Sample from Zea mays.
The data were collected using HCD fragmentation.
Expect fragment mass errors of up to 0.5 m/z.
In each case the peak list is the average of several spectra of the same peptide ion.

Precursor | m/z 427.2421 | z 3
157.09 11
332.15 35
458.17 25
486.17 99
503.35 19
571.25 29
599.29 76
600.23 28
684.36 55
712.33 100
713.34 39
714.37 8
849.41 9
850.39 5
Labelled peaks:
ion	m/z
y3	332.15
b4	486.17
b5	599.29
b6	712.33
b7	849.41
b9^2+	503.35
a4	458.17
a5	571.25
b5 iso1	600.23
b6 iso1	713.34
b7 iso1	850.39
Putative IDs:
* RAEELIHVGQK - 0.99
Modifications: none
Molecular formula: C55H94N18O17
Calculated monoisotopic mass: 1278.7044 Da
Bonds covered: 6 of 10
Protein: Eukaryotic translation initiation factor 3 subunit A (TIF3A1, Q9XHR2)
Protein positions: 13-23
Organism: Zea mays
Residues the ladder does not order: R1-E4, Q10-K11